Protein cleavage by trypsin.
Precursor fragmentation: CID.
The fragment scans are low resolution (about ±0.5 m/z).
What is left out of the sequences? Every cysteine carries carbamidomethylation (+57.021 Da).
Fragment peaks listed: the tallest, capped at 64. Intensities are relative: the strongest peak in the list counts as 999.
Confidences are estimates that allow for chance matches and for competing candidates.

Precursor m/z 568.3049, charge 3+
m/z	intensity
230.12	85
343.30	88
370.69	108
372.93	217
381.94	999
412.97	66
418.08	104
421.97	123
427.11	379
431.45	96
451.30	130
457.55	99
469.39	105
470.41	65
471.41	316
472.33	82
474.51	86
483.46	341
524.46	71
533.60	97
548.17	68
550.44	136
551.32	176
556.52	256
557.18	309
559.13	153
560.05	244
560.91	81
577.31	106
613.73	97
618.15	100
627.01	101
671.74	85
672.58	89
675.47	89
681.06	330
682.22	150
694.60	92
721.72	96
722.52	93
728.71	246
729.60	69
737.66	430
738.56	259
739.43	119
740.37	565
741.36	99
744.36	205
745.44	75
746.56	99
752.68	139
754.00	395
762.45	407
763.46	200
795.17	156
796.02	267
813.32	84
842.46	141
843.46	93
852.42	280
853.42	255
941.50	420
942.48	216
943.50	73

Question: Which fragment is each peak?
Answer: {"y6++": 381.94, "y12++": 737.66, "b8": 941.50, "y6": 762.45, "y11++": 681.06, "b8++": 471.41, "b8 M+1": 942.48, "y6-H2O": 744.36, "y6 M+1": 763.46, "y13++": 795.17, "b7": 842.46, "y3": 451.30, "b7++": 421.97, "b11++": 627.01, "y7++": 431.45, "b7 M+1": 843.46, "b3": 343.30, "b2": 230.12, "y13-H2O+++": 524.46, "b7-H2O++": 412.97}

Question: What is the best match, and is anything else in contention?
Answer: {"NDIEKIEVPTLFER": "confident, 99%"}

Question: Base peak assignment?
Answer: The ion y6++ accounts for m/z 381.94: the last 6 residues (PTLFER), charge 2+.

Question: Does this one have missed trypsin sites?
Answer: The count is 1, after K5.

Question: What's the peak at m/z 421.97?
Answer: The peak at m/z 421.97 comes from b7++, that is, the first 7 residues (NDIEKIE), charge 2+.